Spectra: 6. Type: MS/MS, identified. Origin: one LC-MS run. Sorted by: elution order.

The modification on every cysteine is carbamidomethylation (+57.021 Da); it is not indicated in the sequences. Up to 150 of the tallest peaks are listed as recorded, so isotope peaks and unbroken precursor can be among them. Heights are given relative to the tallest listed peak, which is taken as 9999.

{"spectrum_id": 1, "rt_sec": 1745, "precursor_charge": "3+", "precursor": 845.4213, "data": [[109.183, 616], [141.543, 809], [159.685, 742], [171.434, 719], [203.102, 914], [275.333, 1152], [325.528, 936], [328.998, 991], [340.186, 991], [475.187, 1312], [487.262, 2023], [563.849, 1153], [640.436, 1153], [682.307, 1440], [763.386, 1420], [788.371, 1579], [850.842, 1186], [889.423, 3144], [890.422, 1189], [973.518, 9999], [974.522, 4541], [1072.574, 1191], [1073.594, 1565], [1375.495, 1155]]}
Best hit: TTENKDVTPTEM[Oxidation]VVPIEETEKK 0.90
Modified residues: oxidation on M12; Molecular formula: C107H180N26O42S; Measured neutral mass: 2533.242 Da
Fragment ions: 763.386 -> y6, 973.518 -> y8, 487.262 -> y8 2+, 1072.574 -> y9, 203.102 -> b2, 788.371 -> b7, 889.423 -> b8, 682.307 -> b12 2+, 340.186 -> internal PIE, 475.187 -> internal PTEM[Oxidation], 890.422 -> b8 isotope, 974.522 -> y8 isotope

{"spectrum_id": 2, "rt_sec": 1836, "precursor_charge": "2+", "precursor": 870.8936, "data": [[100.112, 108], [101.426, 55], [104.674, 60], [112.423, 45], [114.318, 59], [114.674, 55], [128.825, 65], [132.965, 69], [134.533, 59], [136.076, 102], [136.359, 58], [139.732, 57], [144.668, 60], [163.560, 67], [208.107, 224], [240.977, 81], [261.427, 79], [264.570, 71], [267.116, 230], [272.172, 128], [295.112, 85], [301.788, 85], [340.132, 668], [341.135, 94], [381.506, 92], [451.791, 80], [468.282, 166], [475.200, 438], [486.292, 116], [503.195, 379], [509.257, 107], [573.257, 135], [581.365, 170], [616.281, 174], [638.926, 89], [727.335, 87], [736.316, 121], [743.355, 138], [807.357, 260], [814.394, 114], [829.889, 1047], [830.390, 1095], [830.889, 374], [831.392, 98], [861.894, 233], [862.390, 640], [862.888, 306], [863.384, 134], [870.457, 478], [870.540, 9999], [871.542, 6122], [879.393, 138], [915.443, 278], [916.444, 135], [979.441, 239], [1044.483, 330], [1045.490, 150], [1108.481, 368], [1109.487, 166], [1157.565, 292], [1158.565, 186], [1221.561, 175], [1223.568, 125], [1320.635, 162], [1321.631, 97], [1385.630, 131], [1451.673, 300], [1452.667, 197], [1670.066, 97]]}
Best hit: QPMYLETAAYGHM[Oxidation]GR 0.90
Modified residues: oxidation on M13; Molecular formula: C75H113N21O23S2; Protein match: S-adenosylmethionine synthase (metK, A0A1P8JIW5); Measured neutral mass: 1739.773 Da
Fragment ions: 573.257 -> y5, 736.316 -> y6, 807.357 -> y7, 979.441 -> y9, 1108.481 -> y10, 1221.561 -> y11, 509.257 -> y5-CH4SO, 743.355 -> y7-CH4SO, 814.394 -> y8-CH4SO, 915.443 -> y9-CH4SO, 1044.483 -> y10-CH4SO, 1157.565 -> y11-CH4SO, 1320.635 -> y12-CH4SO, 1451.673 -> y13-CH4SO, 208.107 -> b2-H2O, 340.132 -> b3-NH3, 503.195 -> b4-NH3, 616.281 -> b5-NH3, 861.894 -> p-H2O 2+, 862.390 -> p-NH3 2+, 136.076 -> Imm-Y, 341.135 -> b3-NH3 isotope, 862.888 -> p-NH3 2+ isotope, 863.384 -> p-NH3 2+ 2nd isotope, 916.444 -> y9-CH4SO isotope, 1045.490 -> y10-CH4SO isotope, 1109.487 -> y10 isotope, 1158.565 -> y11-CH4SO isotope, 1321.631 -> y12-CH4SO isotope, 1452.667 -> y13-CH4SO isotope

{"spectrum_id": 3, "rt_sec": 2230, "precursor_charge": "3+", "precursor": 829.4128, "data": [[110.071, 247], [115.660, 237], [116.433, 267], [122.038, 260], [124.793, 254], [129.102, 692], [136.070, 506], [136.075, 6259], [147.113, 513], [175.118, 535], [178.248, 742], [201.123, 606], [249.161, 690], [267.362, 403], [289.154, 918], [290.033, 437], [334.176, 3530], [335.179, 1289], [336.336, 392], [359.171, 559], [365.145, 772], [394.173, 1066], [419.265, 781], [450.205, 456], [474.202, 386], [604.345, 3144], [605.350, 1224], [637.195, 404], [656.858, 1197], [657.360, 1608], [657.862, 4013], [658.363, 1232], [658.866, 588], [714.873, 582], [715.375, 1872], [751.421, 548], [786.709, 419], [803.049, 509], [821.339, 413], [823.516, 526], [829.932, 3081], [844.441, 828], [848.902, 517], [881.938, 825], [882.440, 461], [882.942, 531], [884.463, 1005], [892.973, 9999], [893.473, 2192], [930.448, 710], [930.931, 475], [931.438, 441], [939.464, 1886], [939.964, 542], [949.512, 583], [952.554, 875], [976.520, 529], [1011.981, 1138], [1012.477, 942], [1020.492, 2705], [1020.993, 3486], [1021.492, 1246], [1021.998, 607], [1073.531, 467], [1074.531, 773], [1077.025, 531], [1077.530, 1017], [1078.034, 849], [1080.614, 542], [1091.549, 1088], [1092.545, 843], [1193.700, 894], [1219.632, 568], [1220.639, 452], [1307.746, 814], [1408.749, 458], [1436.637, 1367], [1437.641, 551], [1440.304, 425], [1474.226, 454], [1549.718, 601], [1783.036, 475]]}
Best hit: LGYIYNSNDNLKDRTDPFNVK 0.90
Modified residues: none; Molecular formula: C110H168N30O36; Measured neutral mass: 2485.217 Da
Fragment ions: 147.113 -> y1, 604.345 -> y5, 976.520 -> y8, 1091.549 -> y9, 1219.632 -> y10, 881.938 -> y15 2+, 1020.492 -> y17 2+, 1077.025 -> y18 2+, 334.176 -> b3, 129.102 -> y1-H2O, 1073.531 -> y9-H2O, 657.862 -> y11-H2O 2+, 715.375 -> y12-NH3 2+, 930.448 -> y16-NH3 2+, 1011.981 -> y17-NH3 2+, 359.171 -> internal PFN, 365.145 -> internal YNS, 136.075 -> Imm-Y, 335.179 -> b3 isotope, 605.350 -> y5 isotope, 658.363 -> y11-H2O 2+ isotope, 658.866 -> y11-H2O 2+ 2nd isotope, 882.440 -> y15 2+ isotope, 882.942 -> y15 2+ 2nd isotope, 1012.477 -> y17-NH3 2+ isotope, 1020.993 -> y17 2+ isotope, 1021.492 -> y17 2+ 2nd isotope, 1021.998 -> y17 2+ 3rd isotope, 1077.530 -> y18 2+ isotope, 1078.034 -> y18 2+ 2nd isotope, 1092.545 -> y9 isotope, 1220.639 -> y10 isotope

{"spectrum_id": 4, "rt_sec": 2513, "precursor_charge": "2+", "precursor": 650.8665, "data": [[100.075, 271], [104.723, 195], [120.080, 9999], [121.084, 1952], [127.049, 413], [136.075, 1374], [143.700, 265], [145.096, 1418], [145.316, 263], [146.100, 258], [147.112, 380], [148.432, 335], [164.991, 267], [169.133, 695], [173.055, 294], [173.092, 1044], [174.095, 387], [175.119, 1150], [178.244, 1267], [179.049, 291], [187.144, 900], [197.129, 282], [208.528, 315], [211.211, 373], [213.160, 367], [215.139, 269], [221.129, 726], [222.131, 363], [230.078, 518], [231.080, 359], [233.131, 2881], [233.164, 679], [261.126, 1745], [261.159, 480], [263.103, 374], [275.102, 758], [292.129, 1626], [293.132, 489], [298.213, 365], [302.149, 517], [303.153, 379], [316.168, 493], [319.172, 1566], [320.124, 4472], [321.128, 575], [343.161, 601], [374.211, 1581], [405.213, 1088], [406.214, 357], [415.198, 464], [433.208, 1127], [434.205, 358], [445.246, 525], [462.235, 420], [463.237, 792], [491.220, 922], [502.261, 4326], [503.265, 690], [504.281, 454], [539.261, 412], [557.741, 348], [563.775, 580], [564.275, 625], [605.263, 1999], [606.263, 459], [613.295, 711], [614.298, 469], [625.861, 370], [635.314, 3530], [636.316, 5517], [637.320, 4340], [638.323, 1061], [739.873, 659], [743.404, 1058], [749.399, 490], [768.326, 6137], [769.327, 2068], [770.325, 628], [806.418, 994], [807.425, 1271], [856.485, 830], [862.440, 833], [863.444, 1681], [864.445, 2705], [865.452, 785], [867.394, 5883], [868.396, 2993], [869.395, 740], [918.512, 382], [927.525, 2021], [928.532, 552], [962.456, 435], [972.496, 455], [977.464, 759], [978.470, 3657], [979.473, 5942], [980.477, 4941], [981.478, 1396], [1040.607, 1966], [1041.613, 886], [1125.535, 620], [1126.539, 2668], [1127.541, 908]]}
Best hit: M[Oxidation]ILALLQPNSGK 0.99
Modified residues: oxidation on M1; Molecular formula: C57H101N15O17S; Measured neutral mass: 1299.718 Da
Fragment ions: 147.112 -> y1, 405.213 -> y4, 502.261 -> y5, 743.404 -> y7, 856.485 -> y8, 927.525 -> y9, 1040.607 -> y10, 261.126 -> b2, 374.211 -> b3, 445.246 -> b4, 613.295 -> y6-NH3, 197.129 -> b2-CH4SO, 233.131 -> a2, 406.214 -> y4 isotope, 503.265 -> y5 isotope, 614.298 -> y6-NH3 isotope, 928.532 -> y9 isotope, 1041.613 -> y10 isotope

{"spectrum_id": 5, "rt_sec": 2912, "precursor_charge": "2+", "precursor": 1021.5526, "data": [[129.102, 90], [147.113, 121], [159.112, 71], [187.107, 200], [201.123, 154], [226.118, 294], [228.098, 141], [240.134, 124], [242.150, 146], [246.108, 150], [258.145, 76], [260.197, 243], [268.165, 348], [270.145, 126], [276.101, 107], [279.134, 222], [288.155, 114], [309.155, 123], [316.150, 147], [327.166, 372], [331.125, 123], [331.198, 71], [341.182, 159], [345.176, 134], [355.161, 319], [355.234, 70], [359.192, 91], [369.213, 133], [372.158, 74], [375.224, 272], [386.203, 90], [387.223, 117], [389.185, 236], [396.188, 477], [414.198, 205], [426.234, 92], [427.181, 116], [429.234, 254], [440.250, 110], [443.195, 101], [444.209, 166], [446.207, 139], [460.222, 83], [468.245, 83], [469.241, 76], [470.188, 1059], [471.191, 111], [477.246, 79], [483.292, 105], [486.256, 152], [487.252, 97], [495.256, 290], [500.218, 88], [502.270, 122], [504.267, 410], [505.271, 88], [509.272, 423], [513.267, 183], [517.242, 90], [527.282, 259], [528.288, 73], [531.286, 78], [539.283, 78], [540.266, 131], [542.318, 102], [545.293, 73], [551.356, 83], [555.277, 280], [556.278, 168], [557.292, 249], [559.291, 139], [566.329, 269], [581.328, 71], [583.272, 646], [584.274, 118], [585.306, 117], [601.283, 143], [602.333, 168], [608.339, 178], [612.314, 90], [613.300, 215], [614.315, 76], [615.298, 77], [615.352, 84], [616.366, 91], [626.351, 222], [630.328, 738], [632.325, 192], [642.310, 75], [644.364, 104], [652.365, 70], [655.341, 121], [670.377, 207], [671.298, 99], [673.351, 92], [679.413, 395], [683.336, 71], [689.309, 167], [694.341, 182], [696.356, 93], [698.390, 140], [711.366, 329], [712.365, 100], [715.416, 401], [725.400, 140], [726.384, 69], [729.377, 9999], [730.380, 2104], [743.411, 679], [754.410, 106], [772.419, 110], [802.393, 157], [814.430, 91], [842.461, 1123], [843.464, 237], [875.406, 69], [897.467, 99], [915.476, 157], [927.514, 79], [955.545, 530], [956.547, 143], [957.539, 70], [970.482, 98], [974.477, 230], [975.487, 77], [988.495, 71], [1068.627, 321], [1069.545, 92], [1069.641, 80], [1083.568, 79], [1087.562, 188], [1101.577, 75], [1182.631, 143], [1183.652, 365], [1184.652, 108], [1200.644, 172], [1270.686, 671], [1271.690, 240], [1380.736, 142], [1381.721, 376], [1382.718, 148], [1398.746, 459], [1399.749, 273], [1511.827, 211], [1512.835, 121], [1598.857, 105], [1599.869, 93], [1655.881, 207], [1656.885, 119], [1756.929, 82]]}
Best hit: VSVTGSIQSDILIPQEDLK 0.99
Modified residues: none; Molecular formula: C89H152N22O32; Measured neutral mass: 2041.091 Da
Fragment ions: 147.113 -> y1, 260.197 -> y2, 375.224 -> y3, 504.267 -> y4, 632.325 -> y5, 729.377 -> y6, 842.461 -> y7, 955.545 -> y8, 1068.627 -> y9, 1183.652 -> y10, 1270.686 -> y11, 1398.746 -> y12, 1511.827 -> y13, 1598.857 -> y14, 1655.881 -> y15, 1756.929 -> y16, 187.107 -> b2, 387.223 -> b4, 644.364 -> b7, 772.419 -> b8, 974.477 -> b10, 1087.562 -> b11, 1200.644 -> b12, 129.102 -> y1-H2O, 486.256 -> y4-H2O, 614.315 -> y5-H2O, 615.298 -> y5-NH3, 711.366 -> y6-H2O, 1380.736 -> y12-H2O, 1381.721 -> y12-NH3, 268.165 -> b3-H2O, 369.213 -> b4-H2O, 426.234 -> b5-H2O, 513.267 -> b6-H2O, 626.351 -> b7-H2O, 754.410 -> b8-H2O, 1069.545 -> b11-H2O, 1182.631 -> b12-H2O, 159.112 -> a2, 616.366 -> a7, 201.123 -> internal VT, 226.118 -> internal PQ, 228.098 -> internal TGS-H2O, 240.134 -> internal VTG-H2O, 242.150 -> internal IQ, 246.108 -> internal TGS, 258.145 -> internal VTG, 270.145 -> internal SVT-H2O, 288.155 -> internal SVT, 316.150 -> internal SDI, 331.125 -> internal QSD, 345.176 -> internal SVTG, 355.161 -> internal PQE, 359.192 -> internal TGSI, 386.203 -> internal GSIQ, 429.234 -> internal SDIL, 444.209 -> internal IQSD, 468.245 -> internal IPQE, 470.188 -> internal PQED, 583.272 -> internal PQEDL, 471.191 -> internal PQED isotope, 505.271 -> y4 isotope, 584.274 -> internal PQEDL isotope, 712.365 -> y6-H2O isotope, 730.380 -> y6 isotope, 843.464 -> y7 isotope, 956.547 -> y8 isotope, 975.487 -> b10 isotope, 1184.652 -> y10 isotope, 1271.690 -> y11 isotope, 1382.718 -> y12-NH3 isotope, 1399.749 -> y12 isotope, 1512.835 -> y13 isotope, 1599.869 -> y14 isotope, 1656.885 -> y15 isotope

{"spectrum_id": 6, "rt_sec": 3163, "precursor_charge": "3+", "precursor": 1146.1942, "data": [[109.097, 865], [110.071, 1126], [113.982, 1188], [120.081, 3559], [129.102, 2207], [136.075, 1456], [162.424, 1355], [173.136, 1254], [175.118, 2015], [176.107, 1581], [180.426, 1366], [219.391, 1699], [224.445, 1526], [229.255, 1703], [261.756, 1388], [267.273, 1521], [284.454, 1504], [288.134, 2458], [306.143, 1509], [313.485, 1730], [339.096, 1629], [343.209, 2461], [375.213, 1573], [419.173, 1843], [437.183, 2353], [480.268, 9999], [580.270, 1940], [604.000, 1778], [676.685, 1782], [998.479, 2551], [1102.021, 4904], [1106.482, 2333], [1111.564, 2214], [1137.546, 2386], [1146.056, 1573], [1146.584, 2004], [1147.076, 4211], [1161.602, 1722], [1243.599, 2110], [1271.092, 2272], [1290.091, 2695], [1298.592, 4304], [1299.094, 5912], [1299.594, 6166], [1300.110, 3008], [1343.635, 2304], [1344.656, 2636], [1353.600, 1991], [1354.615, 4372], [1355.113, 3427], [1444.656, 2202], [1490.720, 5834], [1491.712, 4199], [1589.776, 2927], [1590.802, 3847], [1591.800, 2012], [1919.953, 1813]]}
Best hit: MGFTLYQGPEIDDDQHVFTMLNFAADHPAR 0.90
Modified residues: none; Molecular formula: C153H222N40O47S2; Protein match: Phenylalanine--tRNA ligase alpha subunit (pheS, A0A2M8TQ01); Measured neutral mass: 3435.561 Da
Fragment ions: 175.118 -> y1, 343.209 -> y3, 480.268 -> y4, 998.479 -> y9, 1111.564 -> y10, 1343.635 -> y12, 1490.720 -> y13, 1589.776 -> y14, 1298.592 -> y23 2+, 437.183 -> b4, 1290.091 -> y23-NH3 2+, 1353.600 -> y24-H2O 2+, 419.173 -> b4-H2O, 1106.482 -> b10-H2O, 288.134 -> internal GFT-H2O, 306.143 -> internal GFT, 110.071 -> Imm-H, 120.081 -> Imm-F, 136.075 -> Imm-Y, 1299.094 -> y23 2+ isotope, 1299.594 -> y23 2+ 2nd isotope, 1491.712 -> y13 isotope

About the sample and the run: The specimen is from Prevotella intermedia ATCC 25611 = DSM 20706. The proteins had been digested by trypsin. Note that the instrument was Orbitrap Fusion Lumos.